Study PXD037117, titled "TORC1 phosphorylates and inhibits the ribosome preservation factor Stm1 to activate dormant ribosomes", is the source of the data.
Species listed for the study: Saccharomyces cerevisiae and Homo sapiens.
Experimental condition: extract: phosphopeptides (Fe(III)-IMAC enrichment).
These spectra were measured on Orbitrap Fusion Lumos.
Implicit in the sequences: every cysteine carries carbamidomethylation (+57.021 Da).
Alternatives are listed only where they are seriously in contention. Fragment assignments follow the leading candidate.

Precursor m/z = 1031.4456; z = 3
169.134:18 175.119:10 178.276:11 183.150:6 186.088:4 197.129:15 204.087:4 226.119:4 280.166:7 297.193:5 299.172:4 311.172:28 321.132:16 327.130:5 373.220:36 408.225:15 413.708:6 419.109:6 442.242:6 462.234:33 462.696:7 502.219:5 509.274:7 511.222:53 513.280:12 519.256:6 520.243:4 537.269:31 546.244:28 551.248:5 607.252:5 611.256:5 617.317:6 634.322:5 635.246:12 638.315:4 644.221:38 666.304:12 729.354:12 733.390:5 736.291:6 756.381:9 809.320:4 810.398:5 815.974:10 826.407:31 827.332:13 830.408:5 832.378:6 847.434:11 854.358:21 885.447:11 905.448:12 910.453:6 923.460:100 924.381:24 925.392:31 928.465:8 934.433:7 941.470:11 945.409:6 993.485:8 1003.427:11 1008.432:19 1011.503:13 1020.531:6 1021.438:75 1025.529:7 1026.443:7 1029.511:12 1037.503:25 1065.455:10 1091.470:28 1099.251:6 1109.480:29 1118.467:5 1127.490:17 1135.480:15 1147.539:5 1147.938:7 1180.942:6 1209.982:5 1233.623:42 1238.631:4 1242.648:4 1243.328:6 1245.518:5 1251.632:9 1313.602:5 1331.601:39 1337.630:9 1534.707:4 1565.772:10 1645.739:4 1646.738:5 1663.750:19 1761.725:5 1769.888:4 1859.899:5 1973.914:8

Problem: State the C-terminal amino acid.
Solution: That is arginine (R).

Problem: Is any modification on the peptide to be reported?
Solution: Yes. Modification(s): phosphorylation on S4, phosphorylation on S14 and phosphorylation on S25.

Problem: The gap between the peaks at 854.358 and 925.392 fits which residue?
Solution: gap=71.034; residue=alanine (A); residue mass=71.037

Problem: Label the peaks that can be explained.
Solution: 175.119 [y1], 373.220 [y3], 611.256 [y5], 827.332 [y7], 924.381 [y8], 462.696 [y8²⁺], 1021.438 [y9], 511.222 [y9²⁺], 1135.480 [y10], 1331.601 [y12], 666.304 [y12²⁺], 419.109 [b4], 644.221 [b6], 854.358 [b8], 925.392 [b9], 1026.443 [b10], 1127.490 [b11], 1337.630 [b13], 1761.725 [b16], 442.242 [y4-H3PO4], 513.280 [y5-H3PO4], 729.354 [y7-H3PO4], 809.320 [y7-H2O], 826.407 [y8-H3PO4], 413.708 [y8-H3PO4²⁺], 923.460 [y9-H3PO4], 1003.427 [y9-H2O], 462.234 [y9-H3PO4²⁺], 502.219 [y9-H2O²⁺], 1037.503 [y10-H3PO4], 519.256 [y10-H3PO4²⁺], 1233.623 [y12-H3PO4], 1313.602 [y12-H2O], 617.317 [y12-H3PO4²⁺], 934.433 [y17-H3PO4²⁺], 321.132 [b4-H3PO4], 546.244 [b6-H3PO4], 756.381 [b8-H3PO4], 928.465 [b10-H3PO4], 1008.432 [b10-H2O], 1029.511 [b11-H3PO4], 1109.480 [b11-H2O], 1534.707 [b15-H3PO4], 1663.750 [b16-H3PO4], 832.378 [b16-H3PO4²⁺], 1973.914 [b19-H3PO4], 169.134 [PV-CO internal], 197.129 [PV internal], 226.119 [PQ internal], 311.172 [PVN internal], 408.225 [PVNP internal], 635.246 [PLS[Phospho]QE internal]

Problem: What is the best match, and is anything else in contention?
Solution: HGGS[Phospho]PQPLATTPLS[Phospho]QEPVNPPSEAS[Phospho]PTR
Probability: 98%
Also possible: none close